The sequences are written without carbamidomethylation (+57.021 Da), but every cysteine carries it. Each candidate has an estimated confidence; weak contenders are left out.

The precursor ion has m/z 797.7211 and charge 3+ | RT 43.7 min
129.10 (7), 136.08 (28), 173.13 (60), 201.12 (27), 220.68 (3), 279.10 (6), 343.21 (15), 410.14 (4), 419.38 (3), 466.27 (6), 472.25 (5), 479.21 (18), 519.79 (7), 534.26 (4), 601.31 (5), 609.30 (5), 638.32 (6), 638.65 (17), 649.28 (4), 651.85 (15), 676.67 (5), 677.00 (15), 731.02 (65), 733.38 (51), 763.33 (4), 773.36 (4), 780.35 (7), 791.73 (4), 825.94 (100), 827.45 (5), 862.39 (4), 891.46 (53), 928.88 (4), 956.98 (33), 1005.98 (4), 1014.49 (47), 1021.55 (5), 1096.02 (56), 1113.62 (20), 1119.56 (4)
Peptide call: SIYDMMGKYTYPALREEAPR (confidence 99%)
Elemental formula: C106H163N27O32S2; Theoretical neutral mass: 2390.1399 Da; Precursor error: +0.7 ppm; Explained intensity: 82%; Bond coverage: 10 of 19; Order not fixed by the main ion series: S1-I2, G7-K8, T10-Y11, P12-E16, A18-R20
Peak identities: y3 = 343.21, y4 = 472.25, y9^2 = 519.79, y11^2 = 651.85, y12^2 = 733.38, y14^2 = 825.94, y15^2 = 891.46, y16^2 = 956.98, y17^2 = 1014.49, y18^2 = 1096.02, y18^3 = 731.02, b2 = 201.12, b4 = 479.21, y9-NH3 = 1021.55, y17-NH3^2 = 1005.98, a2 = 173.13, parent-H2O^3 = 791.73, int(YD) = 279.10, int(YDM) = 410.14, imm(Y) = 136.08

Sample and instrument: Material from Homo sapiens was analysed. Protease for the digest: trypsin. Dissociation method: HCD.